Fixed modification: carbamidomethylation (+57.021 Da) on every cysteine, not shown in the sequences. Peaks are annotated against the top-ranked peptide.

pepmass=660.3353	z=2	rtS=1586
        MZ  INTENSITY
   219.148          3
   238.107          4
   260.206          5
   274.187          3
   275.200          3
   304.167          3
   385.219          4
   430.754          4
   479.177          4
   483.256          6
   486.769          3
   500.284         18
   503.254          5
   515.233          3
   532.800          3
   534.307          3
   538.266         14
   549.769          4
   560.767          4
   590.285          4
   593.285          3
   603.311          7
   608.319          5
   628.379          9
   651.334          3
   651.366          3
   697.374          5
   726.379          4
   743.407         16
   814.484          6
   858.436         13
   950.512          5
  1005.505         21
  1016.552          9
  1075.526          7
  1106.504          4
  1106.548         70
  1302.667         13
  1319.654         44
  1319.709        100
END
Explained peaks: 274.187 -> y2, 385.219 -> y3-H2O, 479.177 -> int. TFDD, 483.256 -> y4-NH3, 500.284 -> y4, 503.254 -> y8 2+, 515.233 -> b9-NH3 2+, 603.311 -> y10 2+, 628.379 -> y5, 651.334 -> precursor-H2O 2+, 726.379 -> y6-NH3, 743.407 -> y6, 858.436 -> y7, 1005.505 -> y8, 1106.548 -> y9, 1319.654 -> precursor
Assignment: NVTFDDKPEVR
Certainty: confident
Close rivals: none close
Calculated mass: 1318.6517 Da | Error: +3.3 ppm | Explained intensity: 52% | Bond coverage: 8 of 10 | Precursor neutral mass: 1318.656 Da | Residues the ladder does not order: P8-E9, V10-R11

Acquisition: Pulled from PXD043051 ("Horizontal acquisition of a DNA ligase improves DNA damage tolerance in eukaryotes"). Origin (species): Adineta vaga. The sample: material: whole animal soluble protein extract. The digestion used trypsin. MS used: timsTOF Pro.